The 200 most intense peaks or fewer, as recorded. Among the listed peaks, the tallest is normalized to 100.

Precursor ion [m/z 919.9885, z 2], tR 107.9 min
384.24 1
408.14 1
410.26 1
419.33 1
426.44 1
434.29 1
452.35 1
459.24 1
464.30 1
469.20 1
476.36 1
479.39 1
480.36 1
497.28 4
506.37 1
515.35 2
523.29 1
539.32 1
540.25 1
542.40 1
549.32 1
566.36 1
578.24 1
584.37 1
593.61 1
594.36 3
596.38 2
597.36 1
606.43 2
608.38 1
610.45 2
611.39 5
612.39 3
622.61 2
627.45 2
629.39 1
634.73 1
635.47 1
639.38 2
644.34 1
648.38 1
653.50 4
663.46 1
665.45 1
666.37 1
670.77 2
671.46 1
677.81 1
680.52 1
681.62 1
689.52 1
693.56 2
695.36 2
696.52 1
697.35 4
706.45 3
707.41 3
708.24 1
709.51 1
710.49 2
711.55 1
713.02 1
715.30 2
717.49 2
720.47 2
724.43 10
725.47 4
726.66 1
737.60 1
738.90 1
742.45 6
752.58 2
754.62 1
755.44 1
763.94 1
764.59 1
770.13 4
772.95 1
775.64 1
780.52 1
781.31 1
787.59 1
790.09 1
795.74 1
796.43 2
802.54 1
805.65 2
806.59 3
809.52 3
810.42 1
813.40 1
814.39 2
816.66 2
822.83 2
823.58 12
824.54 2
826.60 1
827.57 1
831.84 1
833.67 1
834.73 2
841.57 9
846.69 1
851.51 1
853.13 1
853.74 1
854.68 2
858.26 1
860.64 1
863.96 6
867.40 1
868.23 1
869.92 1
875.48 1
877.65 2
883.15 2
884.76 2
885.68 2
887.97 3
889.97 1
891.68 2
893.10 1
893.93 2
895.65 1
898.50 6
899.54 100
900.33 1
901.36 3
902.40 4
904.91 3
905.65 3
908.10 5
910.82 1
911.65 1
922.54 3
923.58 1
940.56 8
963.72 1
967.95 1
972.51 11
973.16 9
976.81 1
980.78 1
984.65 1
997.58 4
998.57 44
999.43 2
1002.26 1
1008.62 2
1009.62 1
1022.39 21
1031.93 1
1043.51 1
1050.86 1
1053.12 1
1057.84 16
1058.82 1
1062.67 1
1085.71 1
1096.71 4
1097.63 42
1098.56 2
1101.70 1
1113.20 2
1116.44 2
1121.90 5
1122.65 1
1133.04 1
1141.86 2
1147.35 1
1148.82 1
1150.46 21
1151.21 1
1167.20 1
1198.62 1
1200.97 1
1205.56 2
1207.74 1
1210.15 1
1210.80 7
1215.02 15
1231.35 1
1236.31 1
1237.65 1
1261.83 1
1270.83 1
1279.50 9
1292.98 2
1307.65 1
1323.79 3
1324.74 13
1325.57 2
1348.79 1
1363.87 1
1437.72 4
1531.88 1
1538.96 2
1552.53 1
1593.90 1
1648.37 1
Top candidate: ASAATINIVVPYYGYAR[+10.0083]
Estimated probability: 0.99
Other candidates: none close
Modified residues: a heavy SILAC label on R17
Elemental formula: C79[13C]6H129N17[15N]4O24
Precursor mass error: +1.2 ppm
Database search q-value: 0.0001
Protein's organism: Staphylococcus aureus
Precursor neutral mass: 1837.962 Da
Marked peaks:
- b6-H2O, 497.28
- b7-H2O, 611.39
- y5, 639.38
- b8-H2O, 724.43
- b8, 742.45
- y13++, 770.13
- y14++, 805.65
- b9-H2O, 823.58
- b9, 841.57
- y7, 899.54
- b10-H2O, 922.54
- b10, 940.56
- y8, 998.57
- y8 M+1, 999.43
- y9, 1097.63
- y9 M+1, 1098.56
- y10, 1210.80
- y11, 1324.74
- y11 M+1, 1325.57
- y13, 1538.96

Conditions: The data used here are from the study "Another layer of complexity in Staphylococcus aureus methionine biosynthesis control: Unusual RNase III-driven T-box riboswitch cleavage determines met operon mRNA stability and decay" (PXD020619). The sample under study is from Staphylococcus aureus subsp. aureus str. Newman. Enzyme: trypsin. Fragmentation by CID. Low-resolution MS/MS; allow 0.5 m/z on fragment masses.